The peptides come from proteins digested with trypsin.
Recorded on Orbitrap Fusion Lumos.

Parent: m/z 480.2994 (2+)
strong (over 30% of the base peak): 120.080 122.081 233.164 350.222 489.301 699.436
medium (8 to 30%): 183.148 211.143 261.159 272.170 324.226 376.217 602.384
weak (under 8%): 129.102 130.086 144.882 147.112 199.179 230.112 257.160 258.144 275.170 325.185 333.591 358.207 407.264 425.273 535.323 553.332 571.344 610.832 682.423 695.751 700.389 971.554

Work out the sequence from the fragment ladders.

Precursor m/z 480.2994 at 2+ works out to 958.584 Da neutral mass.

y ions in order from the C-terminus, measured from water plus a proton (19.018):
y1 147.112: +128.094 = K
y2 275.170: +128.058 = Q
y3 376.217: +101.047 = T
y4 489.301: +113.084 = L/I
y5 602.384: +113.083 = L/I
y6 699.436: +97.052 = P
Subtracting the last y ion from MH+: 260.16 = tentatively F + L/I, order unknown

Take a proton (1.007) as the start and read the b series from the N-terminus:
b2 261.159: +260.152 = tentatively F + L/I, order unknown
b3 358.207: +97.048 = P

Result: [gap 260.152]PLLTQK, incomplete where a mass is shown. L is written for L/I.

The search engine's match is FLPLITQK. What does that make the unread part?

260.152: FL, 260.152 by calculation
The peptide's calculated mass is 958.585 Da.

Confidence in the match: very high, 99%
Fragment matches:
ion	m/z
y1	147.112
y2	275.170
y3	376.217
y4	489.301
y5	602.384
y6	699.436
y6++	350.222
b2	261.159
b3	358.207
y1-H2O	129.102
y1-NH3	130.086
y2-H2O	257.160
y2-NH3	258.144
a2	233.164
int(LP-CO)	183.148
int(LP)	211.143
int(TQ)	230.112
int(LPL)	324.226
int(PLIT)	425.273
int(PLITQ)	553.332
immonium F	120.080